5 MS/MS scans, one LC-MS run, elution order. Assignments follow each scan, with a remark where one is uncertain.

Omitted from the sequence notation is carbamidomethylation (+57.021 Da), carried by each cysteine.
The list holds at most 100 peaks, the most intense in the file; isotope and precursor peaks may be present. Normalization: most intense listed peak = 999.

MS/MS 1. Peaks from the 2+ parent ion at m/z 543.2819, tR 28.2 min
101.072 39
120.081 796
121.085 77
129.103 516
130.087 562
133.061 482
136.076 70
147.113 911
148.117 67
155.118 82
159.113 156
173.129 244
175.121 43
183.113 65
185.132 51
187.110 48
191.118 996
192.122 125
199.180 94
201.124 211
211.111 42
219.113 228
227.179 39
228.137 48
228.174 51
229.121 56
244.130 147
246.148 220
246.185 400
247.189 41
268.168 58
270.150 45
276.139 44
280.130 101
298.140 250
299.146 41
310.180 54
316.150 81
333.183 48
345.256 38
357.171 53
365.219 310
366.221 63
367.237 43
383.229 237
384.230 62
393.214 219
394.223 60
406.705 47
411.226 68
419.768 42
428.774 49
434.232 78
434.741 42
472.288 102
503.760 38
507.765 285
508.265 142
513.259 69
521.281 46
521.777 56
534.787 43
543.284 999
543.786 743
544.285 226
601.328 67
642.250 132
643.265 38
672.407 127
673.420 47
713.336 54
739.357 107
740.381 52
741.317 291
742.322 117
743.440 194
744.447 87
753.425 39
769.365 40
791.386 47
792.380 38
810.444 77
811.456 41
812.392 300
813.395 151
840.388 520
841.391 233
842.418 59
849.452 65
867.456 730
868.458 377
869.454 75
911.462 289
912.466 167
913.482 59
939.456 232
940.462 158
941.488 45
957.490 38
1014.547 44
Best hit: AFGGGTEVVVK with a sodium ion in place of a proton (+21.982 Da); the site is not settled
Est. probability: 90%
Other contenders: -
Measured neutral mass: 1084.549 Da
Fragment assignments: imm(F) 120.081 | imm(F) isotope 121.085 | y1-H2O 129.103 | y1-NH3 130.087 | y1 147.113 | y1 isotope 148.117 | a2 191.118 | a2 isotope 192.122 | b2 219.113 | y2 246.185 | y2 isotope 247.189 | b3 276.139 | y3 345.256 | y9^2+ 434.232 | y10^2+ 507.765 | y10^2+ isotope 508.265 | precursor^2+ 543.284 | precursor^2+ isotope 543.786 | precursor^2+ 2nd isotope 544.285 | b7 642.250 | b8 741.317 | b8 isotope 742.322 | y8 810.444 | a9 812.392 | a9 isotope 813.395 | b9 840.388 | b9 isotope 841.391 | y9-H2O 849.452 | y9 867.456 | y9 isotope 868.458 | y9 2nd isotope 869.454 | a10 911.462 | a10 isotope 912.466 | b10 939.456 | b10 isotope 940.462

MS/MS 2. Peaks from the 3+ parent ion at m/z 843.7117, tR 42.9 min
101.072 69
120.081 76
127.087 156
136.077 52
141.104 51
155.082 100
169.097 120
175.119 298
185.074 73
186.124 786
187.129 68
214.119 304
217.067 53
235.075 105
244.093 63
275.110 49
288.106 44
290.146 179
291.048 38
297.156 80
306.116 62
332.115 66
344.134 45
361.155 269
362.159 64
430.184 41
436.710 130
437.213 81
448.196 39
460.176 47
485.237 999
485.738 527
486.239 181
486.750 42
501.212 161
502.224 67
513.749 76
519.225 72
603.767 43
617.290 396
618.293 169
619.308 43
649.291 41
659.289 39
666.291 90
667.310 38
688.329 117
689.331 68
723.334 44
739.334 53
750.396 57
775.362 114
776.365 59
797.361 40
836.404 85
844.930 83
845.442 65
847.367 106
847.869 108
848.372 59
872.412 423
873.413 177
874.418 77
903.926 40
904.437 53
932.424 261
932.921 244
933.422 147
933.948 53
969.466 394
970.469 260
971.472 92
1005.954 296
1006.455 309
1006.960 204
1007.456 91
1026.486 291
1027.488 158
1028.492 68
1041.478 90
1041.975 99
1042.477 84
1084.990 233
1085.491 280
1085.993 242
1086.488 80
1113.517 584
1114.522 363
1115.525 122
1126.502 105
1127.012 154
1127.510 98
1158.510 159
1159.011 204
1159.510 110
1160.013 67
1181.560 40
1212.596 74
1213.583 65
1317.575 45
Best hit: NVM(ox)SAFGLTDDQVSGPPSAPTEDR plus a sodium ion in place of a proton (+21.982 Da), site not determined
Est. probability: 90%
Other contenders: -
Taxon: Mus musculus; Measured neutral mass: 2528.113 Da
Fragment assignments: imm(Q) 101.072 | imm(F) 120.081 | int(GP-CO) 127.087 | int(AP-CO) 141.104 | int(GP) 155.082 | int(AP) 169.097 | y1 175.119 | a2 186.124 | a2 isotope 187.129 | b2 214.119 | int(M(ox)S) 235.075 | y2 290.146 | b3-CH4SO 297.156 | b3 361.155 | b3 isotope 362.159 | y8^2+ 436.710 | y8^2+ isotope 437.213 | y9^2+ 485.237 | y9^2+ isotope 485.738 | y9^2+ 2nd isotope 486.239 | b5-H2O 501.212 | y4-H2O 502.224 | y10^2+ 513.749 | b5 519.225 | y5 617.290 | y5 isotope 618.293 | b6 666.291 | y6 688.329 | y6 isotope 689.331 | y14^2+ 739.334 | y7 775.362 | y7 isotope 776.365 | b8 836.404 | y16^2+ 847.367 | y16^2+ isotope 847.869 | y16^2+ 2nd isotope 848.372 | y8 872.412 | y8 isotope 873.413 | y8 2nd isotope 874.418 | y18^2+ 932.424 | y18^2+ isotope 932.921 | y18^2+ 2nd isotope 933.422 | y9 969.466 | y9 isotope 970.469 | y9 2nd isotope 971.472 | y19^2+ 1005.954 | y19^2+ isotope 1006.455 | y19^2+ 2nd isotope 1006.960 | y19^2+ 3rd isotope 1007.456 | y10 1026.486 | y10 isotope 1027.488 | y10 2nd isotope 1028.492 | y20^2+ 1041.478 | y20^2+ isotope 1041.975 | y20^2+ 2nd isotope 1042.477 | y21^2+ 1084.990 | y21^2+ isotope 1085.491 | y21^2+ 2nd isotope 1085.993 | y21^2+ 3rd isotope 1086.488 | y11 1113.517 | y11 isotope 1114.522 | y11 2nd isotope 1115.525 | y22^2+ 1158.510 | y22^2+ isotope 1159.011 | y22^2+ 2nd isotope 1159.510 | y22^2+ 3rd isotope 1160.013 | y12 1212.596

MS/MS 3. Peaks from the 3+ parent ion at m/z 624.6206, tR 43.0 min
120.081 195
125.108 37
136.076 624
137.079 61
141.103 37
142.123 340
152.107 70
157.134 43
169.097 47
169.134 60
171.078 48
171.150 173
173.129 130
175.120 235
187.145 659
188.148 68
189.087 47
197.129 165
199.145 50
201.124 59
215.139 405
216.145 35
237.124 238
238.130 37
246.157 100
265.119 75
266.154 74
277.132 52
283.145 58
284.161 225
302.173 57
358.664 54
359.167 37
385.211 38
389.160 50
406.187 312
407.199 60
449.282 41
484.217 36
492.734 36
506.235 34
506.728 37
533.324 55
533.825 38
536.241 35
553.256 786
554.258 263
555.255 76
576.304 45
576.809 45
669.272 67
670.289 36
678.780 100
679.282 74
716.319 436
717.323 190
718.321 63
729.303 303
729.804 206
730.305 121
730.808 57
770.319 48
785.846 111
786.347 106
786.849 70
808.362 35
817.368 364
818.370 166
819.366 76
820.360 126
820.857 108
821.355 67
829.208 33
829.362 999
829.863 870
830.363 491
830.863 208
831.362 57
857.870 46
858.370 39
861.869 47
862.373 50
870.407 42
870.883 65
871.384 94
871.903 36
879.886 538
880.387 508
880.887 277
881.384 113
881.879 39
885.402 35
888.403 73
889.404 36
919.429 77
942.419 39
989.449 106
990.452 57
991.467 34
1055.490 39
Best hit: none found
Measured neutral mass: 1870.840 Da

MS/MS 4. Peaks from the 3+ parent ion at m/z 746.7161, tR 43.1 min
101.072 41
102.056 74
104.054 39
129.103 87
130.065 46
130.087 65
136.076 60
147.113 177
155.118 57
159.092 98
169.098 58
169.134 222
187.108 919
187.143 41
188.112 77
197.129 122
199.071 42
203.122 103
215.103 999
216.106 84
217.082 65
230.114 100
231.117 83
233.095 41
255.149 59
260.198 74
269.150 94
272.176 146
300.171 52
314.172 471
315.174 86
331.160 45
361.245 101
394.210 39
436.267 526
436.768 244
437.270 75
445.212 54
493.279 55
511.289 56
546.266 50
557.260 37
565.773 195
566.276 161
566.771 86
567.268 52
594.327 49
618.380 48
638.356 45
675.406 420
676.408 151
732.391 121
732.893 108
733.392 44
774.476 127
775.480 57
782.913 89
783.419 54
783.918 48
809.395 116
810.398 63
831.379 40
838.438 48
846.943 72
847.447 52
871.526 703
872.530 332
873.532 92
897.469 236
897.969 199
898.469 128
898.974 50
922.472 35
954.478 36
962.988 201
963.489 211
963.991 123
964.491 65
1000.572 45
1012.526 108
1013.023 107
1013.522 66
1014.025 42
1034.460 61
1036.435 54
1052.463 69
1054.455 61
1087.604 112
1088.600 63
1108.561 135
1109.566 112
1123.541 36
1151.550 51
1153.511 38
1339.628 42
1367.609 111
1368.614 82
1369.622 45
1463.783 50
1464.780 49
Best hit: none found
Measured neutral mass: 2237.126 Da

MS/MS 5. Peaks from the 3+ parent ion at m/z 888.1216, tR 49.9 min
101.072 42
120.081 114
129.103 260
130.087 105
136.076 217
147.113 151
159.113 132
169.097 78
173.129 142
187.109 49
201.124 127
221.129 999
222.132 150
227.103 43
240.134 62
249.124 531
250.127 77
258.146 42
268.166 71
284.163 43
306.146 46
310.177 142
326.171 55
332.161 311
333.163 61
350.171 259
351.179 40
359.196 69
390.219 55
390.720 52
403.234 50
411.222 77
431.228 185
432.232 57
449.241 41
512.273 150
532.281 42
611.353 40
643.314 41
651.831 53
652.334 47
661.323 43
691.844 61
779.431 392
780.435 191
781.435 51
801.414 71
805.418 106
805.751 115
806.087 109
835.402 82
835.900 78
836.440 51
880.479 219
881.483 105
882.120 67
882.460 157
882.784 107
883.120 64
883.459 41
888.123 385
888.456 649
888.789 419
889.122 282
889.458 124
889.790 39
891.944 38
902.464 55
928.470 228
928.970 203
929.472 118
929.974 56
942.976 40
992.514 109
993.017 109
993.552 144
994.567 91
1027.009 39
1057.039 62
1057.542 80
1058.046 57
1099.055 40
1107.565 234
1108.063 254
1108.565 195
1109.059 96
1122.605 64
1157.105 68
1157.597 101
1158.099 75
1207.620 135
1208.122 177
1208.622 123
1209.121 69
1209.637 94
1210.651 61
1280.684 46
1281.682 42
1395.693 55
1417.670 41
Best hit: no peptide assigned
Measured neutral mass: 2661.343 Da

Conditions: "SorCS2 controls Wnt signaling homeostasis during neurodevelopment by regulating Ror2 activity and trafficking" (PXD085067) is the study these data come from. The sample was sourced from Mus musculus. Sample details: extract: Ror2 immunoprecipitation; treatment: vehicle; method: nanoLC-MS/MS, Q Exactive, data-dependent HCD. The peptides result from digestion with trypsin.